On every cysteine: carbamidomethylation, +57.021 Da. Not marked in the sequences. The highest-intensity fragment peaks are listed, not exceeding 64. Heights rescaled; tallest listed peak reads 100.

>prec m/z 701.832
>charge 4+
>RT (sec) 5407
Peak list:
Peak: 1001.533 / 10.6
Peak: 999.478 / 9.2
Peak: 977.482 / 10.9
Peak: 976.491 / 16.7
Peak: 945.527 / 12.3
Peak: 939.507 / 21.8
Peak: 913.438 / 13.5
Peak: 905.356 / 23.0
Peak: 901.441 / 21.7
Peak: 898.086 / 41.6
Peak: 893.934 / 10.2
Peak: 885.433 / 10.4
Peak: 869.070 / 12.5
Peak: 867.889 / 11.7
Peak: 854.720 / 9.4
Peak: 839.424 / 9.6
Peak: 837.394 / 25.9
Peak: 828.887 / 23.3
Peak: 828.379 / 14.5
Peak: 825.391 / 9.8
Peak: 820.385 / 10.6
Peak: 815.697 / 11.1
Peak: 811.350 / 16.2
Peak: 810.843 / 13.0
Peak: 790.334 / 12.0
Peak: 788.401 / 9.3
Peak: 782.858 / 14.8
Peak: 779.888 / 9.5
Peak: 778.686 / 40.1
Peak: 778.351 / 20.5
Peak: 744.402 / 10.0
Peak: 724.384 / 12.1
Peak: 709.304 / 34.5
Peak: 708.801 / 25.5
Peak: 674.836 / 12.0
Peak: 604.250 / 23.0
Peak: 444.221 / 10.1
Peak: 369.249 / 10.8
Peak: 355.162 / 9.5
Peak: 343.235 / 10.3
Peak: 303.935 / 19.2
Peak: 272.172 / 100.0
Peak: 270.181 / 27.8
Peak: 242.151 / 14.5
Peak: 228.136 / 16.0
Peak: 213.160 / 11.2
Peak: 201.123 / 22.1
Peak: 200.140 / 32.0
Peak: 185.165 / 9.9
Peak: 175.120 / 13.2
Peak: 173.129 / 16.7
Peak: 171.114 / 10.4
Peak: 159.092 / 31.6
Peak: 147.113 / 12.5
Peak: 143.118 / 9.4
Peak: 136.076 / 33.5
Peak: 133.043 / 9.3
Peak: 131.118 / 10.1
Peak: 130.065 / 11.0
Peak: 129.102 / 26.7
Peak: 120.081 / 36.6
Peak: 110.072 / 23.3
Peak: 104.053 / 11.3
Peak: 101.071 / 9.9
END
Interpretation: QHLQNPANFHNAATELLDWCGDPR (90%)
Matched intensity: 33%
Cleavages seen: 8 of 23
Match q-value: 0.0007
Protein's organism: Mus musculus
Residues whose order the peaks leave open: Q1-E15, G21-D22
Assignments:
175.120  y1
272.172  y2
444.221  y4
604.250  y5
790.334  y6
905.356  y7
837.394  b15²⁺
893.934  b16²⁺
885.433  b8-H2O
828.379  b15-H2O²⁺
828.887  b15-NH3²⁺
999.478  b18-NH3²⁺
101.071  a1
110.072  immonium H
120.081  immonium F
133.043  immonium C(cam)
159.092  immonium W

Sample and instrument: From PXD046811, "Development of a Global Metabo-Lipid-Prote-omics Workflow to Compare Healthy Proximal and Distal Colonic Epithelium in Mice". The sample was taken from Mus musculus. Proteolysis was carried out with trypsin. Instrument used: Q Exactive HF-X. Fragmentation used: HCD.